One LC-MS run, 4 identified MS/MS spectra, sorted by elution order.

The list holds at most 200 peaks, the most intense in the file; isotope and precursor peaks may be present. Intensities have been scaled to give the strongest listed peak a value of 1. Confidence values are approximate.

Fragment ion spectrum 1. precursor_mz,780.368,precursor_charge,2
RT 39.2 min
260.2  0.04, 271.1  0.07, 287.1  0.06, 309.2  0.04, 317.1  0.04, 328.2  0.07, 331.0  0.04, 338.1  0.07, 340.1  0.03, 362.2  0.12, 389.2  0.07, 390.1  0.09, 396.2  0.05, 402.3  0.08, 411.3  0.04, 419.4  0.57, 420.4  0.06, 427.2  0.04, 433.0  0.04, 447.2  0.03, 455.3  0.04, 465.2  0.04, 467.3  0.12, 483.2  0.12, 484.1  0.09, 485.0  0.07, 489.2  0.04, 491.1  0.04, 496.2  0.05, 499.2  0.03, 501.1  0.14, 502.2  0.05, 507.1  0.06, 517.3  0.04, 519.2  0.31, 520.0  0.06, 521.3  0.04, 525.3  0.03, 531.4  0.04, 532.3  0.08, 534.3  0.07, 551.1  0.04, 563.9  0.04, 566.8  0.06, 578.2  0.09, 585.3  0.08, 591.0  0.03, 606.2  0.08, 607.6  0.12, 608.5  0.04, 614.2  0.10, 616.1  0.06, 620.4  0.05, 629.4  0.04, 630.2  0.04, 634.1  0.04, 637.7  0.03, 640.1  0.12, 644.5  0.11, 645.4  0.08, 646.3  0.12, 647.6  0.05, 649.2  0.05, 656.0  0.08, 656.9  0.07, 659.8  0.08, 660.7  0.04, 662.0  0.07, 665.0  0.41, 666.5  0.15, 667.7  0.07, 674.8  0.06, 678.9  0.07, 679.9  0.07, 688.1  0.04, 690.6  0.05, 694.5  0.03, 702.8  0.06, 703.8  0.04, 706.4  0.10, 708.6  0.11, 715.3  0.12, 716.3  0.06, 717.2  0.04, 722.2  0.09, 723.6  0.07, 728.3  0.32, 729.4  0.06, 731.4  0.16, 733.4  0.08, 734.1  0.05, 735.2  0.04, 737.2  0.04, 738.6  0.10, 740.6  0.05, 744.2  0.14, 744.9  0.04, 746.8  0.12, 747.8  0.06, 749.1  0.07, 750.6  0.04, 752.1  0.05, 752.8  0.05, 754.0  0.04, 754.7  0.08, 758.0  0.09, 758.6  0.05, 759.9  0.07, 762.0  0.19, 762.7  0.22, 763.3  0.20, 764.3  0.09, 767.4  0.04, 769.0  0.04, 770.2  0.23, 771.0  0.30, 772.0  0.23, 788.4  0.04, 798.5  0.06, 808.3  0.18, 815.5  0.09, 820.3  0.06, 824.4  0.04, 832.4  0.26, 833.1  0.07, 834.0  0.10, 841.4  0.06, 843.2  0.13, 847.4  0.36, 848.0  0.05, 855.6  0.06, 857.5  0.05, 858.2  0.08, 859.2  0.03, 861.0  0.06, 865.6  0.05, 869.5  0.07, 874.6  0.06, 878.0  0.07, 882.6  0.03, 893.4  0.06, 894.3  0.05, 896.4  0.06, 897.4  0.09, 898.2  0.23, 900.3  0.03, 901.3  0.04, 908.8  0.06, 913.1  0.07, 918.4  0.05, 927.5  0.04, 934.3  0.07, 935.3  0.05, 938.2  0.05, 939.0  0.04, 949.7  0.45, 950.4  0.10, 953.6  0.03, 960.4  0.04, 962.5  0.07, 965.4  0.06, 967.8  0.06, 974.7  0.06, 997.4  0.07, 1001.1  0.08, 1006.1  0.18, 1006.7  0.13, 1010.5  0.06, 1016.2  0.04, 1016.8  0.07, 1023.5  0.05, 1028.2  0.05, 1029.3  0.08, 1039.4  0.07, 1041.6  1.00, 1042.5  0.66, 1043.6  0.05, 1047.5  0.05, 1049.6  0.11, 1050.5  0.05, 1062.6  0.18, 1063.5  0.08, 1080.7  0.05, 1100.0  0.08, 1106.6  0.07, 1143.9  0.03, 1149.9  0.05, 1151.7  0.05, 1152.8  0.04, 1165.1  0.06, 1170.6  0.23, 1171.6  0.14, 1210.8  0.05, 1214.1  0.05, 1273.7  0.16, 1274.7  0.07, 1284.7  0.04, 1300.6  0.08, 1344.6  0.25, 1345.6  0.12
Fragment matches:
* 260.2 = y2 +IK
* 389.2 = y3 +E
* 728.3 = y6 +PEI
* 857.5 = y7 +E
* 1041.6 = y9 +PS
* 1170.6 = y10 +E
* 1273.7 = y11 +C
* 1344.6 = y12 +A
* 390.1 = b4
* 519.2 = b5 +E
* 832.4 = b8 +PSE
* 1300.6 = b12
* 501.1 = b5-18
* 362.2 = a4
* 729.4 = y6 iso1
* 1042.5 = y9 iso1
* 1274.7 = y11 iso1
* 1345.6 = y12 iso1
Suggested sequence: SQACEPSEPEIEIK 90%
Observed mass: 1558.721 Da

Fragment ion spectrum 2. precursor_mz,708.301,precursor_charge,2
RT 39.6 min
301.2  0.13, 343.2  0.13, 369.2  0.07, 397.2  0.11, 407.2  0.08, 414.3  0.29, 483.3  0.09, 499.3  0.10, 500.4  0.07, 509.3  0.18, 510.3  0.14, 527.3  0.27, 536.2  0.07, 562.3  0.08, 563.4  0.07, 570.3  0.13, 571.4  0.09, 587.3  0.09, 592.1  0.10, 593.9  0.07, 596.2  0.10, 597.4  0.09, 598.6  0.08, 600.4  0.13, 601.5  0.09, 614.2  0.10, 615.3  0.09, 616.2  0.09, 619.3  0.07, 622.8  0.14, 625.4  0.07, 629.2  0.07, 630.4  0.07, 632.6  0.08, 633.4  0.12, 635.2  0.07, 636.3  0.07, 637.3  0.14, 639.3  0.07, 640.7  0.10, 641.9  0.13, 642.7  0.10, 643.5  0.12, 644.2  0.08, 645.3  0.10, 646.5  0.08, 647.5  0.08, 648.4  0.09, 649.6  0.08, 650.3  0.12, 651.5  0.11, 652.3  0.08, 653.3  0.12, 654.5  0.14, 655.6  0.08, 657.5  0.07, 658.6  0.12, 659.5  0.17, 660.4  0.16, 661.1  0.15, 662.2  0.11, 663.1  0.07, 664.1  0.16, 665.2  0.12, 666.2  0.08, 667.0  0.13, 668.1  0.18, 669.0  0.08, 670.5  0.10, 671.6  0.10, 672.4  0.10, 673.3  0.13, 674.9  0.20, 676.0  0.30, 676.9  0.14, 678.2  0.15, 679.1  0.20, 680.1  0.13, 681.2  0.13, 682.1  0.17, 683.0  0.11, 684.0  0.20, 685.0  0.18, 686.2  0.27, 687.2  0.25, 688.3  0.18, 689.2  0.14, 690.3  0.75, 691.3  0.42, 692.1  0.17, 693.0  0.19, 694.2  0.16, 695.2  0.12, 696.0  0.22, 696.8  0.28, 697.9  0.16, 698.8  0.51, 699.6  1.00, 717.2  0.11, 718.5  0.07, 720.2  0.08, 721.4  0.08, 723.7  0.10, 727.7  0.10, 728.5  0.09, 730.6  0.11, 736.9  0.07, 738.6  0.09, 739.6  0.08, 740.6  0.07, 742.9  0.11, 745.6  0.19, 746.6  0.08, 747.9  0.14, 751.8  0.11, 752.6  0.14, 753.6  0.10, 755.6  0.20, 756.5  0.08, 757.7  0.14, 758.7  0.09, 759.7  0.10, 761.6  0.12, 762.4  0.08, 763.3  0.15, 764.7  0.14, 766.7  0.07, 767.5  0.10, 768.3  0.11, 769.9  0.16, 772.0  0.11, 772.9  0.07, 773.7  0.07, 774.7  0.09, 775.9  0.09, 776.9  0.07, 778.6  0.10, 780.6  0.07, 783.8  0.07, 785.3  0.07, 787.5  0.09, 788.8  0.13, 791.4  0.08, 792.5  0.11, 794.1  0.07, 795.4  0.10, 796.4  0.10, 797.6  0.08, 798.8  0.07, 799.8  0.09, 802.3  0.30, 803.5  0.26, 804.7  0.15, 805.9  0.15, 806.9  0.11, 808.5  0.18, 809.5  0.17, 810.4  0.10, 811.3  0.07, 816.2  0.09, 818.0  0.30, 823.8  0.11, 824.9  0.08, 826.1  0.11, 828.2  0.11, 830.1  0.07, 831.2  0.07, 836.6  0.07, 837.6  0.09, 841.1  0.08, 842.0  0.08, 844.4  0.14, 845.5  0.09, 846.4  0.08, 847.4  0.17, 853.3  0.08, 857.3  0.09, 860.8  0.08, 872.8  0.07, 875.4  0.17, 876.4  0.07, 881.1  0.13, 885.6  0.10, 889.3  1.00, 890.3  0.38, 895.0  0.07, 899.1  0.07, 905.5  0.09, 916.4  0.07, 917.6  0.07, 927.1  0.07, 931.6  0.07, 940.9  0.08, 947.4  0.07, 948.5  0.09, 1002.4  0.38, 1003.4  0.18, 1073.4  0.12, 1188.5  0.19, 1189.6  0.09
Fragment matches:
* 407.2 = y3 +ECR
* 570.3 = y4 +Y
* 802.3 = y6 +CE
* 889.3 = y7 +S
* 1002.4 = y8 +L
* 1073.4 = y9 +A
* 1188.5 = y10 +D
* 343.2 = b3 +IND
* 414.3 = b4 +A
* 527.3 = b5 +L
* 846.4 = b8 +SCE
* 785.3 = y6-17
* 397.2 = b4-17
* 509.3 = b5-18
* 499.3 = a5
* 699.6 = precursor-18^2
* 890.3 = y7 iso1
* 1003.4 = y8 iso1
* 1189.6 = y10 iso1
Suggested sequence: INDALSCEYECR 90%
Observed mass: 1414.587 Da

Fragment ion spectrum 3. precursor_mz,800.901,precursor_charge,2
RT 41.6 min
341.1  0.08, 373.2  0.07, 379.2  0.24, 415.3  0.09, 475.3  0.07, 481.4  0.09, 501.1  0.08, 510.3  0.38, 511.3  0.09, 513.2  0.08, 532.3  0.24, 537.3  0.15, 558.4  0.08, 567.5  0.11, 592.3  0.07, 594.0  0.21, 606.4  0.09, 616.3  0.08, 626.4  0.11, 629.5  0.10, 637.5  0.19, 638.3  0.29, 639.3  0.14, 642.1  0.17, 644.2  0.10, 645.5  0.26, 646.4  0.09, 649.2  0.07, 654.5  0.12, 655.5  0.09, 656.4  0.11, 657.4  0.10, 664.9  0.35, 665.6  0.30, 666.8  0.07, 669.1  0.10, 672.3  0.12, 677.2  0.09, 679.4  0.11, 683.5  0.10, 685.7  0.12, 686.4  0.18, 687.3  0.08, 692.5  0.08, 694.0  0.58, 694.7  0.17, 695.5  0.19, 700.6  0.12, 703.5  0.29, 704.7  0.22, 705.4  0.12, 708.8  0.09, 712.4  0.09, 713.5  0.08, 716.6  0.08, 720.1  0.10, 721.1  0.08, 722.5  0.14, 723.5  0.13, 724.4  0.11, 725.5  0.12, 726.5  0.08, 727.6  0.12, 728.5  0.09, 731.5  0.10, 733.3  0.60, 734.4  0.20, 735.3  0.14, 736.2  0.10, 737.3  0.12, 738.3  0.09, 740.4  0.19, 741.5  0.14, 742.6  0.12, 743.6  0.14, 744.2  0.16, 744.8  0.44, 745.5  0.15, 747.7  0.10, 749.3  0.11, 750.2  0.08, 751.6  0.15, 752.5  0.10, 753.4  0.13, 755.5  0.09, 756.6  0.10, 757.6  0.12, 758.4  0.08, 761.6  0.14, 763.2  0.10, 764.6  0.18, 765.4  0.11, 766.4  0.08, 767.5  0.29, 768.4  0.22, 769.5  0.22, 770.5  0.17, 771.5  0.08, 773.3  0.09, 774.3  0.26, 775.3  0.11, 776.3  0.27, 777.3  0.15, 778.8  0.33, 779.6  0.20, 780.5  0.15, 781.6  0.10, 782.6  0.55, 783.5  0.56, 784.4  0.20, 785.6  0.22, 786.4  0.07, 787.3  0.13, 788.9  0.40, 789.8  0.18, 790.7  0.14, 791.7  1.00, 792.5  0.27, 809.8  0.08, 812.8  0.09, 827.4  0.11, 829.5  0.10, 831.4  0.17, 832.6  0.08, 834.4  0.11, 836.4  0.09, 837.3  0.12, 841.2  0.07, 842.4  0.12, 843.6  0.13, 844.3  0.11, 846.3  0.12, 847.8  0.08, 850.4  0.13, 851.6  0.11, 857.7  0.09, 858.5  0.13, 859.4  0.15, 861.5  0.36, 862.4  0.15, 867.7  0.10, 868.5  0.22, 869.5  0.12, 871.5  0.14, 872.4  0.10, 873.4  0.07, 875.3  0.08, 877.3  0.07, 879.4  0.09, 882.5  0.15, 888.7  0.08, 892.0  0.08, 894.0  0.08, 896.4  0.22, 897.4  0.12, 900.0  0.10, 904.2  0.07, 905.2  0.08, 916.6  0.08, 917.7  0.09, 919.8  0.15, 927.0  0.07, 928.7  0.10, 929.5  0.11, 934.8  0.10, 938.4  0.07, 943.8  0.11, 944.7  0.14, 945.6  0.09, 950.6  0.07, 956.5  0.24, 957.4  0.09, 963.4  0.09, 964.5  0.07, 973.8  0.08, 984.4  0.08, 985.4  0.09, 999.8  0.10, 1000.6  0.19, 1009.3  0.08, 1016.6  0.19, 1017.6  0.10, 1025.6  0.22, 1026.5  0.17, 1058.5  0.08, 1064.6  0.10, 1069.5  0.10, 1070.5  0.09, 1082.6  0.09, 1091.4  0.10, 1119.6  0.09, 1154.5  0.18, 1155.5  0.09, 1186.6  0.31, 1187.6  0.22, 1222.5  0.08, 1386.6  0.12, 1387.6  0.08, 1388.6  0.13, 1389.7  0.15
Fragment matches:
* 379.2 = y3 +CEK
* 537.3 = y5 +GT
* 733.3 = y7 +PV
* 861.5 = y8 +Q
* 1186.6 = y11 +PDI
* 1388.6 = y13 +DS
* 744.8 = y14^2 +V
* 415.3 = b4
* 740.4 = b7 +PDI
* 868.5 = b8 +Q
* 1064.6 = b10 +PV
* 791.7 = precursor-18^2
* 734.4 = y7 iso1
* 862.4 = y8 iso1
* 869.5 = b8 iso1
* 1187.6 = y11 iso1
Suggested sequence: LVDSPDIQPVGTCEK 90%
Observed mass: 1599.787 Da

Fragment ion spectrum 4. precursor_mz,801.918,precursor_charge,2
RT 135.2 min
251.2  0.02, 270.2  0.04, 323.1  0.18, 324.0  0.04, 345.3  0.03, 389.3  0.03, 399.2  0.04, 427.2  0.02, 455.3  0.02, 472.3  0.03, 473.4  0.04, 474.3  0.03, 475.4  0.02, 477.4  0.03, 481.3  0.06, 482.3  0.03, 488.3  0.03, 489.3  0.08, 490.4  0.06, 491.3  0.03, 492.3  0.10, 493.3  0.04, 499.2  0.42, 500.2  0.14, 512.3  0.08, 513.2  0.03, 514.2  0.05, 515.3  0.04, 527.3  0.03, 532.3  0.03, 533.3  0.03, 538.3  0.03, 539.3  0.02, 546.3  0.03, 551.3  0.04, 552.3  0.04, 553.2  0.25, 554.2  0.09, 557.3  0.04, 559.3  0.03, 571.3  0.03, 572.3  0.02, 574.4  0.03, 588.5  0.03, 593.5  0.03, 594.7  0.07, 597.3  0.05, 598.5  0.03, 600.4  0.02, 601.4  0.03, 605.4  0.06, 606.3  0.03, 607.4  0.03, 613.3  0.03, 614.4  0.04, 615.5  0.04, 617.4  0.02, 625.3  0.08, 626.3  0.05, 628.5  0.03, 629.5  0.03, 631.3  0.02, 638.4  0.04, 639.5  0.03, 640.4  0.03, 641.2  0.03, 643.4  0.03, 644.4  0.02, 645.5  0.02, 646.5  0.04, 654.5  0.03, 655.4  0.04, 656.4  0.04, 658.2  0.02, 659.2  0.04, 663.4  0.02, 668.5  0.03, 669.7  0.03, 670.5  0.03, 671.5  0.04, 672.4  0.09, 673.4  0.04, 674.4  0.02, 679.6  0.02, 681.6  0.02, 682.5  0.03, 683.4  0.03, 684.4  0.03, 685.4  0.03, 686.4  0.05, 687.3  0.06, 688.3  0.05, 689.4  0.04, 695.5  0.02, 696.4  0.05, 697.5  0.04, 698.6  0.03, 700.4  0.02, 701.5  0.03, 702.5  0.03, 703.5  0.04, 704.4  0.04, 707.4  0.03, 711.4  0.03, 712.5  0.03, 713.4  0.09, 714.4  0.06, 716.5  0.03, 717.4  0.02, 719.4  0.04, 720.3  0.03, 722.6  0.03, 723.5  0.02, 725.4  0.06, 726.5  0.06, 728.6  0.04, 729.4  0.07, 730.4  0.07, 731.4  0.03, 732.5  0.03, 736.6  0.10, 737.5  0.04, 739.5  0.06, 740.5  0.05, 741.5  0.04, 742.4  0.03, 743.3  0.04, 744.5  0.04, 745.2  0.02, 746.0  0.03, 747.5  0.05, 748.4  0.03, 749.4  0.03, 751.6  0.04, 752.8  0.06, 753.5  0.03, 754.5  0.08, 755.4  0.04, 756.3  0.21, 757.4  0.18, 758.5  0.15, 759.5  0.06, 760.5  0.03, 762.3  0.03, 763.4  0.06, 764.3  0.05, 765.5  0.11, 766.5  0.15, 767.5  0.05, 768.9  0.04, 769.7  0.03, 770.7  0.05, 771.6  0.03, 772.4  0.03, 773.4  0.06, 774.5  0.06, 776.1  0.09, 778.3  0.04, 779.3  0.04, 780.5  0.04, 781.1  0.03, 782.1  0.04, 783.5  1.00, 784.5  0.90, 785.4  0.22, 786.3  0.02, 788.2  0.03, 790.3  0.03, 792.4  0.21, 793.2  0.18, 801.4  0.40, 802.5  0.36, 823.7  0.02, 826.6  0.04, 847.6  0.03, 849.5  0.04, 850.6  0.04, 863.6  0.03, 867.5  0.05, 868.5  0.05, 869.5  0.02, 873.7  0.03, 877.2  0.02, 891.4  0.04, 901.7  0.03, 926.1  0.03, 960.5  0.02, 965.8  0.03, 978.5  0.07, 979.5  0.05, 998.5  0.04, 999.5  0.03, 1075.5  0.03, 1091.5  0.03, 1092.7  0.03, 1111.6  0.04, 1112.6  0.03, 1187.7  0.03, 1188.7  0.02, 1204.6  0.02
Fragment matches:
* 389.3 = y3 +TIR
* 492.3 = y4 +C
* 605.4 = y5 +L
* 736.6 = y6 +M
* 399.2 = b4
* 512.3 = b5 +L
* 625.3 = b6 +I
* 754.5 = b7 +E
* 867.5 = b8 +I
* 998.5 = b9 +M
* 1111.6 = b10 +L
* 493.3 = y4 iso1
* 513.2 = b5 iso1
* 737.5 = y6 iso1
* 755.4 = b7 iso1
* 999.5 = b9 iso1
Suggested sequence: [-17.0265]-QESALIEIMLCTIR 90%
Observed mass: 1601.821 Da

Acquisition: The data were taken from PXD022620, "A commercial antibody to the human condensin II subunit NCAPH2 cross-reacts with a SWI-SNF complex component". The sample was prepared from Homo sapiens. Experimental condition: extract: on-bead tryptic digest of immunoprecipitate; method: Orbitrap Fusion Lumos, 50 cm C18 column. Protease for the digest: trypsin. Fragmentation: CID. The fragment scans are low resolution (about ±0.5 m/z).